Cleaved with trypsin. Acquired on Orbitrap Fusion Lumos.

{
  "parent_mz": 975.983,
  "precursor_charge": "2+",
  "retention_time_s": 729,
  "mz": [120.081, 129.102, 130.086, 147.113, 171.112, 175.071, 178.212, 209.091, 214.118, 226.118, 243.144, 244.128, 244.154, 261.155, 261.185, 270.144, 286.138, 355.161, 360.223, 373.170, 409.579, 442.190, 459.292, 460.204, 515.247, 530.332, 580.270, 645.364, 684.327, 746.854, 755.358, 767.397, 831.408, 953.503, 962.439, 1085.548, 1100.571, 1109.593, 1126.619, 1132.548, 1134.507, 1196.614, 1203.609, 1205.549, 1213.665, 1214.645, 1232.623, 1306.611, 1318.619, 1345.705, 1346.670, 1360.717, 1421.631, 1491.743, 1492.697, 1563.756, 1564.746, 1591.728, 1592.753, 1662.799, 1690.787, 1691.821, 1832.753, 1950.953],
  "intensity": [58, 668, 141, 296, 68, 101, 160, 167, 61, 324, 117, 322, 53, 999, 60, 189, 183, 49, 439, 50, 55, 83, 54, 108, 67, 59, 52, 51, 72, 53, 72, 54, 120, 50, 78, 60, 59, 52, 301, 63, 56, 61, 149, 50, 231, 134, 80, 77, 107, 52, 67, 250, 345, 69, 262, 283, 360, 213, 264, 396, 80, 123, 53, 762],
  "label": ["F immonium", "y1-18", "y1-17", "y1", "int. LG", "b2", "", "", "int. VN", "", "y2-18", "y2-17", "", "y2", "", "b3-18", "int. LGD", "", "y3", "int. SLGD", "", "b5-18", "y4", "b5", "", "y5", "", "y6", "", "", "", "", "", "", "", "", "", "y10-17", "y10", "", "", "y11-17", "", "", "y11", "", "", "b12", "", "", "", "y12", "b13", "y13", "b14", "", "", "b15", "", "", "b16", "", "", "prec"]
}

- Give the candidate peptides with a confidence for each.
  1) SSLGDMFSPIRDDAVVNK: almost certain, 99%

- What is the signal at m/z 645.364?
  The m/z 645.364 peak is y6, meaning the last 6 residues (DAVVNK), charge 1+.

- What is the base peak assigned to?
  It is y2 at m/z 261.155: the last 2 residues (NK), charge 1+.